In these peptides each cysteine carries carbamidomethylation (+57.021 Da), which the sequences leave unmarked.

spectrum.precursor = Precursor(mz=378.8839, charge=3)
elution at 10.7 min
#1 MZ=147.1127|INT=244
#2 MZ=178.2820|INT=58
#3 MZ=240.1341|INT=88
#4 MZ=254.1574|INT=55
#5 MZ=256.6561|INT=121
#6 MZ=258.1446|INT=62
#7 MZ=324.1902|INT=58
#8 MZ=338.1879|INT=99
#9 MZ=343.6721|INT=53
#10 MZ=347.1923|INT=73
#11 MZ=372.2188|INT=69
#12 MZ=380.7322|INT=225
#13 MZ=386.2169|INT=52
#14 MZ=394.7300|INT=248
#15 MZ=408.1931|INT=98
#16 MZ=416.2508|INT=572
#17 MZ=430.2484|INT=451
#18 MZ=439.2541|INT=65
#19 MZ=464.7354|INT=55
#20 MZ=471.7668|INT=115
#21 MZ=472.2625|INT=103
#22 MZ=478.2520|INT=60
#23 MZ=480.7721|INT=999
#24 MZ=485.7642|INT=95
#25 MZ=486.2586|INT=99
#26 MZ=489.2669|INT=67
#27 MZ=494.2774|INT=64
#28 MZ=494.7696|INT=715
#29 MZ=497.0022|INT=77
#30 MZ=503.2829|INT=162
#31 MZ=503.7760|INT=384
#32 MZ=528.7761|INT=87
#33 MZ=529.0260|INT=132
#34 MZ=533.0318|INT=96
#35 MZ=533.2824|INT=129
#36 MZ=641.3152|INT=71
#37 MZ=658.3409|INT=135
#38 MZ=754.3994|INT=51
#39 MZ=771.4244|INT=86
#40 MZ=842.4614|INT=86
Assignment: QRARYLAEK
Confidence: 0.99
Chemical formula: C49H83N17O14; Matched intensity: 39%; Cleavages seen: 5 of 8; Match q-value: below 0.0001; Organism: Homo sapiens; Stretches of unproven order: Q1-R4
Ion assignments:
147.1127 y1
256.6561 b4^2+
258.1446 y2-H2O
338.1879 b5^2+
347.1923 y3
386.2169 b6-NH3^2+
394.7300 b6^2+
430.2484 b7^2+
485.7642 b8-H2O^2+
486.2586 b8-NH3^2+
494.7696 b8^2+
658.3409 b5-NH3
771.4244 b6-NH3
842.4614 b7-NH3

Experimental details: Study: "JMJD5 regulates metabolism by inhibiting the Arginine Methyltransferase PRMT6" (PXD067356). Organisms in this study: Homo sapiens and Mus musculus. Recorded for this sample: genotype: JMJD5 catalytically dead mutant. enzyme=trypsin. The fragmentation method was HCD, and the measurements were made on Orbitrap Fusion Lumos.